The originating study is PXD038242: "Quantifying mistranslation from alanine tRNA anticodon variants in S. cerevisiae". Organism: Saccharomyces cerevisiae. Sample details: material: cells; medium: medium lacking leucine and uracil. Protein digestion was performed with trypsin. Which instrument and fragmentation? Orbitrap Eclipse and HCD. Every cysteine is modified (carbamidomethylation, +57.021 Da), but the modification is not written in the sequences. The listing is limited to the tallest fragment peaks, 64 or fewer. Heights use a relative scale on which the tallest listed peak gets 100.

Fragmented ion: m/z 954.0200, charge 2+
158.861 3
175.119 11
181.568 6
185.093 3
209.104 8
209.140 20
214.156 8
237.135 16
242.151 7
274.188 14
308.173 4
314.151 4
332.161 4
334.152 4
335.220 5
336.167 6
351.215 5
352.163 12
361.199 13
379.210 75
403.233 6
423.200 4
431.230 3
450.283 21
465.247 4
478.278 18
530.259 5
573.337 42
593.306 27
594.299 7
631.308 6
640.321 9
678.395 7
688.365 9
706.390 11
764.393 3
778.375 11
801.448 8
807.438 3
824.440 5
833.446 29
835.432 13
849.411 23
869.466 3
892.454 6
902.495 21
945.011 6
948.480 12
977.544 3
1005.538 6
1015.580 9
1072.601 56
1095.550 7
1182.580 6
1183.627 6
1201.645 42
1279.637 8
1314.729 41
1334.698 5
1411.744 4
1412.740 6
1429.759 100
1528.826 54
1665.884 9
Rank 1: K[Acetyl]AHVDLEGLTLDK[Acetyl]EVR
Estimated confidence: 0.90
PTMs: acetylation on K1 and acetylation on K13; Bonds covered: 14 of 15; Protein match: Argininosuccinate synthase (ARG1, P22768); Position in protein: 295-310; Species: Saccharomyces cerevisiae; Precursor neutral mass: 1906.025 Da
Peak annotations:
y1 175.119
y2 274.188
y3 403.233
y4 573.337
y5 688.365
y6 801.448
y7 902.495
y8 1015.580
y9 1072.601
y10 1201.645
y11 1314.729
y12 1429.759
y13 1528.826
y14 1665.884
y14++ 833.446
b2 242.151
b3 379.210
b4 478.278
b5 593.306
b6 706.390
b7 835.432
b8 892.454
b9 1005.538
b12 1334.698
y10-H2O 1183.627
y12-H2O 1411.744
y12-NH3 1412.740
y14-H2O++ 824.440
b3-H2O 361.199
a2 214.156
a3 351.215
a4 450.283
a6 678.395
a7 807.438
a9 977.544
parent-H2O++ 945.011
internal AH 209.104
internal HV-CO 209.140
internal HV 237.135
internal AHV 308.173
internal HVD 352.163
internal AHVD 423.200
internal HVDL 465.247